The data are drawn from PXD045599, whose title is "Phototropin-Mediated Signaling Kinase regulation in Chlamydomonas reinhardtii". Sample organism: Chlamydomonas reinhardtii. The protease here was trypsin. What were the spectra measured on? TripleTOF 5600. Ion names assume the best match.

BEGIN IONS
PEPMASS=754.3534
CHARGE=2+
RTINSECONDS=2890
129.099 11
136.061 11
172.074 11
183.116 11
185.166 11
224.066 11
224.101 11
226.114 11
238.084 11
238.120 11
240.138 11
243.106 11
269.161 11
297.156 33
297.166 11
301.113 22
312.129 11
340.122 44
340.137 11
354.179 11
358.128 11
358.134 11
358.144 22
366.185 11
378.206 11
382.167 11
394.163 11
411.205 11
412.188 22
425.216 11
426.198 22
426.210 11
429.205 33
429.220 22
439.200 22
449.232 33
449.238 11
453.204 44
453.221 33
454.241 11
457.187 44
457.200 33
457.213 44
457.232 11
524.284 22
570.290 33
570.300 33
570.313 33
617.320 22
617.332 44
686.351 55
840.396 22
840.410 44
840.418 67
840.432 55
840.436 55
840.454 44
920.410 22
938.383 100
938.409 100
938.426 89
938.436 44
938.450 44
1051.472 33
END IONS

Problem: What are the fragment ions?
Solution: 172.074: b3+, 243.106: b4+, 297.156: int PAAG, 301.113: int GGAD, 340.122: b5-H2O+, 358.134: b5+, 378.206: y4+, 429.205: a6+, 439.200: b6-H2O+, 449.238: y5+, 457.200: b6+, 570.290: b7+, 617.320: y7+, 686.351: y8-H3PO4+, 840.418: y10-H3PO4+, 938.409: y10+, 1051.472: y11+

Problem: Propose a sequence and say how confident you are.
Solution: GGGADVIPGS(+79.97)PAAGSSK (prob. 0.98)